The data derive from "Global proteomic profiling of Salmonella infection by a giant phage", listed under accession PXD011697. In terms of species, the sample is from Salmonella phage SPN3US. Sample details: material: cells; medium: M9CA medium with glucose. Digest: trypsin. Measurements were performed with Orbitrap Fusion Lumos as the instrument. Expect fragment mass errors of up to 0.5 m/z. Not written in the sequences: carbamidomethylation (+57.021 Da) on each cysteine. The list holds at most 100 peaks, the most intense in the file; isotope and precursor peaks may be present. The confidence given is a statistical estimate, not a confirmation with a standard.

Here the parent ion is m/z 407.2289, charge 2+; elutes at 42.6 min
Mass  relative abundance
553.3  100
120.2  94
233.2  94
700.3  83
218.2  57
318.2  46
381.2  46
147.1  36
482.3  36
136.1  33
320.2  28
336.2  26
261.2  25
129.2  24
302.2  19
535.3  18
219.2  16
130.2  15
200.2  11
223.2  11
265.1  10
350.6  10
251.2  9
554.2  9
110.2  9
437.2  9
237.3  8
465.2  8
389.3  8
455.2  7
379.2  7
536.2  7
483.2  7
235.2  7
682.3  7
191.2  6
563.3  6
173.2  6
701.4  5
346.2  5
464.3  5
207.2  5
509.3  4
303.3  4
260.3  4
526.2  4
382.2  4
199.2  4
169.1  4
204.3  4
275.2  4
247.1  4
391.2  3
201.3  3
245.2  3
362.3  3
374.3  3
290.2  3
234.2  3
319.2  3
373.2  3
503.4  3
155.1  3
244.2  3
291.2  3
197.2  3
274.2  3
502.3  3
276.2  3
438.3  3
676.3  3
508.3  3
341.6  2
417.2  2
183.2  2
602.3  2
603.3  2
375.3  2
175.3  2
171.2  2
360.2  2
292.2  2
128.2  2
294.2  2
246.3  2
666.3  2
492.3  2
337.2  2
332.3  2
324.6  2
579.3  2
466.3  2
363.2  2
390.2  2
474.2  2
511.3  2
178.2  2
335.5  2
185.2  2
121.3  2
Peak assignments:
147.1  y1 +K
218.2  y2 +A
381.2  y3 +Y
482.3  y4 +T
553.3  y5 +A
700.3  y6 +F
261.2  b2 +IF
200.2  y2-H2O
464.3  y4-H2O
465.2  y4-NH3
535.3  y5-H2O
233.2  a2
120.2  F immonium
136.1  Y immonium
382.2  y3 iso1
466.3  y4-NH3 iso1
483.2  y4 iso1
554.2  y5 iso1
701.4  y6 iso1
Shortlist:
1) IFATYAK (0.50)
2) LFATYAK (0.50)
These differ only by I and L, which have the same mass.
Observed mass: 812.443 Da